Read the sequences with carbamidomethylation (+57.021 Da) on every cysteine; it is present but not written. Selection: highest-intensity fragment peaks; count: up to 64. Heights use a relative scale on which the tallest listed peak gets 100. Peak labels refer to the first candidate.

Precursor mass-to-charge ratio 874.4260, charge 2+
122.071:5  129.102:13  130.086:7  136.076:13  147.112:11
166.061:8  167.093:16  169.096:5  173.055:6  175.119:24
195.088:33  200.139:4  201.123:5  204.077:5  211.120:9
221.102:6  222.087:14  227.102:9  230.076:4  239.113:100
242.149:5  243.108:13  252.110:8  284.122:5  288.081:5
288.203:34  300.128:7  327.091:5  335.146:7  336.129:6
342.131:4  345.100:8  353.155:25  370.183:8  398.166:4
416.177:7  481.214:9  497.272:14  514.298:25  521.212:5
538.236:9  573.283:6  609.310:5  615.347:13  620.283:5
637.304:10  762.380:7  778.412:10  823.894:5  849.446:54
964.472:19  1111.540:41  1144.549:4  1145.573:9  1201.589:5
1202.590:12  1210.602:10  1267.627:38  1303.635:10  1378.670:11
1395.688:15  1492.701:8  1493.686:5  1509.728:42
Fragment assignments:
175.119 y1+ +R
288.203 y2+ +I
514.298 y4+ +PE
615.347 y5+ +T
778.412 y6+ +Y
849.446 y7+ +A
964.472 y8+ +D
1111.540 y9+ +F
1210.602 y10+ +V
1267.627 y11+ +G
1395.688 y12+ +Q
1509.728 y13+ +N
823.894 y14++ +H
239.113 b2+ +TH
353.155 b3+ +N
481.214 b4+ +Q
538.236 b5+ +G
637.304 b6+ +V
497.272 y4-NH3+
1378.670 y12-NH3+
1492.701 y13-NH3+
221.102 b2-H2O+
335.146 b3-H2O+
336.129 b3-NH3+
521.212 b5-NH3+
620.283 b6-NH3+
211.120 a2+
609.310 a6+
227.102 internal PE
243.108 internal NQ
252.110 internal HN
300.128 internal NQG
136.076 Y immonium
What it could be:
1. THNQGVFDAYTPEIR (prob. 99%)
Backbone bonds with an ion: 13 of 14 | Measured neutral mass: 1746.837 Da | Order taken from the database: P12-E13

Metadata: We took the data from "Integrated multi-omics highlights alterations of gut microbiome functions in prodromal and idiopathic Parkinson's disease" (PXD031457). The sample: organism: human gut metagenome; material: feces. Digested with trypsin. Instrument for these spectra: Q Exactive HF.